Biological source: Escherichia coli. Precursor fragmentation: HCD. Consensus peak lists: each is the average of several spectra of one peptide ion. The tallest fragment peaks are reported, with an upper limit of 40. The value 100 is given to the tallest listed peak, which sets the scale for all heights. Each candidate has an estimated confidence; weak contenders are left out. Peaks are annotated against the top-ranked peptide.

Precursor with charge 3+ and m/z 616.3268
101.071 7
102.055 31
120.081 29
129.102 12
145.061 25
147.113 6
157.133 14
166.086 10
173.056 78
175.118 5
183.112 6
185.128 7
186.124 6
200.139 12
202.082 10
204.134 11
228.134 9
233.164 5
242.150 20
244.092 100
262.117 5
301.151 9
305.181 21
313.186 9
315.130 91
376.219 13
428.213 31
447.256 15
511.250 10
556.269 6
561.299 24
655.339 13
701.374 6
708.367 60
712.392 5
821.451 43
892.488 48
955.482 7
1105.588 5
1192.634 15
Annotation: 101.071 immonium Q, 102.055 immonium E, 120.081 immonium F, 129.102 y1-H2O, 145.061 a1, 147.113 y1, 157.133 int AI-CO, 173.056 b1, 185.128 int AI, 186.124 y2-H2O, 200.139 int QV-CO, 202.082 int SN, 204.134 y2, 228.134 int QV, 242.150 int IQ, 244.092 b2, 262.117 int FN, 301.151 int VSN, 305.181 y3, 313.186 int AIQ, 315.130 b3, 376.219 y4, 428.213 b4, 447.256 y5, 556.269 b5, 561.299 y6, 655.339 b6, 701.374 y14-H2O²⁺, 708.367 y7, 821.451 y8, 892.488 y9, 955.482 b9, 1192.634 y12
Rank 1: (carb)-EAAIQVSNVAIFNAATGK - 0.99
PTMs: carbamylation on the N-terminus
Molecular formula: C80H131N23O27
Calculated mass: 1845.9585 Da
Intensity explained: 95%
From protein: Large ribosomal subunit protein uL24 (rplX, P60624)
Protein's organism: Escherichia coli
Residues whose order the peaks leave open: S7-V9